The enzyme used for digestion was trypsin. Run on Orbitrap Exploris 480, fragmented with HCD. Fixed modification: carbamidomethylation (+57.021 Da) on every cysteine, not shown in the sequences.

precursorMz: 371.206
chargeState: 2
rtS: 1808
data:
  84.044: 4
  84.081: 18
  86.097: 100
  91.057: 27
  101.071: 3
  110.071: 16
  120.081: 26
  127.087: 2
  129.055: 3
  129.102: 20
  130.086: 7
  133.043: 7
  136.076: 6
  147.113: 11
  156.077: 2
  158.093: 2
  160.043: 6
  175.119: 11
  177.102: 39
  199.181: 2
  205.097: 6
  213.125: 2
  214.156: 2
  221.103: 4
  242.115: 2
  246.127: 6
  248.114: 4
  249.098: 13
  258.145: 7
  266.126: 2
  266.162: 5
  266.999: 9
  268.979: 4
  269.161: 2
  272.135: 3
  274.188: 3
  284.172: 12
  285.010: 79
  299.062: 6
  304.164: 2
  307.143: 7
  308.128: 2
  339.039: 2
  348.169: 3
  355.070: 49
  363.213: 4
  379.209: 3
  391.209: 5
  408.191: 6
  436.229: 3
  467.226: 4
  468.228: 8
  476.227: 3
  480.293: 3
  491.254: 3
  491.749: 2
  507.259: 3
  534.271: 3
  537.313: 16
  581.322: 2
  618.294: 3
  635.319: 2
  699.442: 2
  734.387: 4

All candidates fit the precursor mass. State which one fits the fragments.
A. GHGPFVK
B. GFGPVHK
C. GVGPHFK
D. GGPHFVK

B, which is GFGPVHK. b and y ions that find a matching peak: 1 for A, 6 for B, 1 for C and 1 for D.

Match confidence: 85%
What each peak is:
84.081,Imm-K-NH3
110.071,Imm-H
120.081,Imm-F
129.102,y1-H2O
130.086,y1-NH3
147.113,y1
177.102,a2
205.097,b2
266.162,y2-H2O
269.161,y5^2
284.172,y2
391.209,int GPVH
480.293,y4
537.313,y5
Likely also present: IQHVQVTCK, 3+, precursor 371.53. Ions: y2 307.143, b3 379.209, y3 408.191, y4 507.259, y5 635.319, y6 734.387